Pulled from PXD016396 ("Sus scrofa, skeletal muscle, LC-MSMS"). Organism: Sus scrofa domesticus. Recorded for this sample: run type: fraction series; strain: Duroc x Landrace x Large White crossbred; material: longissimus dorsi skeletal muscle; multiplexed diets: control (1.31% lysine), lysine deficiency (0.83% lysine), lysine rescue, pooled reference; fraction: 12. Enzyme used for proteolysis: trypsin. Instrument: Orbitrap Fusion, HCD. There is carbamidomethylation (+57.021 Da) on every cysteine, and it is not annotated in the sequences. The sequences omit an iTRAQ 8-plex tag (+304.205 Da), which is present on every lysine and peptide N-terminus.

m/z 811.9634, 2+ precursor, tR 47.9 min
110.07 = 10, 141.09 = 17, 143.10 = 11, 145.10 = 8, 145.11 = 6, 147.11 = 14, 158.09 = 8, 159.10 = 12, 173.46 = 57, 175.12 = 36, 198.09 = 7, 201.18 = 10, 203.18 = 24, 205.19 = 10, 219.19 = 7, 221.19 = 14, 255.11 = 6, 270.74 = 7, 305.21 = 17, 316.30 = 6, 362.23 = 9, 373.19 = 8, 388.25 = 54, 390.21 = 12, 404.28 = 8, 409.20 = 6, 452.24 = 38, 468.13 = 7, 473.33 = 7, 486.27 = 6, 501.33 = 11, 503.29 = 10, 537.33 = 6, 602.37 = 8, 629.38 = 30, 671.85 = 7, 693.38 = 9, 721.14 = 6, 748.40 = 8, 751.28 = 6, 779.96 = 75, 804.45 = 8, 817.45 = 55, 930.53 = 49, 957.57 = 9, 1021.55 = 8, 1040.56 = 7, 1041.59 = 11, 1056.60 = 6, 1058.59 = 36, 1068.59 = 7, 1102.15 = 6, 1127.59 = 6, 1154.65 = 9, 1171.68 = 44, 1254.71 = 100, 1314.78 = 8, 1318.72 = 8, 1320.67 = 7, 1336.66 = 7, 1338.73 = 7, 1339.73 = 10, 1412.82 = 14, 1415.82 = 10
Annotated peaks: 175.12 -> y1 | 390.21 -> y4 | 503.29 -> y5 | 602.37 -> y6 | 817.45 -> y9 | 930.53 -> y10 | 1058.59 -> y11 | 1171.68 -> y12 | 452.24 -> b1 | 693.38 -> b3 | 1021.55 -> b7 | 158.09 -> y1-NH3 | 373.19 -> y4-NH3 | 486.27 -> y5-NH3 | 1040.56 -> y11-H2O | 1154.65 -> y12-NH3 | 957.57 -> b7-CH4SO | 537.33 -> a2 | 779.96 -> precursor-CH4SO 2+
Leading candidate: M(+15.99)LQLGGTVIGSAR
Probability: 99%
Mods: oxidation on M1
Chemical formula: C62[13C]7H123N20[15N]O21S
Monoisotopic mass: 1621.9128 Da
Mass error: -0.4 ppm
Backbone bonds with an ion: 8 of 12
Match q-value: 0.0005
Neutral mass: 1621.912 Da
Order taken from the database: G5-T7, G10-A12